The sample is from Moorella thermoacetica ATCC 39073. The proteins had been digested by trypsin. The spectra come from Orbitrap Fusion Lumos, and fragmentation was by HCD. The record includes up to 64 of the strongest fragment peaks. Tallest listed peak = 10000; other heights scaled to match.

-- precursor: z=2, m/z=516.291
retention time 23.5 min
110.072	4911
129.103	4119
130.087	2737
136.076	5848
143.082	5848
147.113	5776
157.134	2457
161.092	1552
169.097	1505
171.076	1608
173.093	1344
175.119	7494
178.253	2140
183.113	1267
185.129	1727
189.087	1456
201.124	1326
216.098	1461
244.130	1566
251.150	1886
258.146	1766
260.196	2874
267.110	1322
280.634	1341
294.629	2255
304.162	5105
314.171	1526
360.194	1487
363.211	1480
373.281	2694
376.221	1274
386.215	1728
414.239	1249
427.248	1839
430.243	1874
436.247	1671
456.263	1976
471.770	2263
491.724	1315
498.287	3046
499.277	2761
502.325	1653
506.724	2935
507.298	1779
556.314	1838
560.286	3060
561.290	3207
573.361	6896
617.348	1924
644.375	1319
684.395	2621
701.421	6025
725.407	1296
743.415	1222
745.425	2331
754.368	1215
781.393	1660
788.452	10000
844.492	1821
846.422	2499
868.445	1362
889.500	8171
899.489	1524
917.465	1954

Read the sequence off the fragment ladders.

Neutral mass 1030.567 Da (precursor m/z 516.291, 2+).

Start at 19.018 (water plus a proton) and follow the y series from the C-terminus:
y1 147.113: +128.095 = K
y2 260.196: +113.083 = L/I
y3 373.281: +113.085 = L/I
y4 502.325: +129.044 = E
y5 573.361: +71.036 = A
y6 701.421: +128.060 = Q
y7 788.452: +87.031 = S
y8 889.500: +101.048 = T
Between the last y ion and the whole peptide (MH+): 142.07 = possibly A + A

b series, read from the N-terminus, beginning at a proton (1.007):
b2 143.082: +142.075 = possibly A + A
b3 244.130: +101.048 = T

Combined: <142.075>TSQAELLK. These steps give only the mass of each gap. L is written for L/I.

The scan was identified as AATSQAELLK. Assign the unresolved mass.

The gap of 142.075 is AA, calculated 142.074.
Total: 1030.566 Da calculated, 1030.567 Da from the precursor.

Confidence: 99%
Peak assignments:
  788.452 y7+
  889.500 y8+
  573.361 y5+
  701.421 y6+
  143.082 b2+
  147.113 y1+
  129.103 y1-H2O+
  260.196 y2+
  130.087 y1-NH3+
  373.281 y3+
  684.395 y6-NH3+
  471.770 y9-H2O++
  386.215 y7-NH3++
  436.247 y8-H2O++
  502.325 y4+
  244.130 b3+
  314.171 AEL internal
  868.445 b9-NH3+
  754.368 b8-H2O+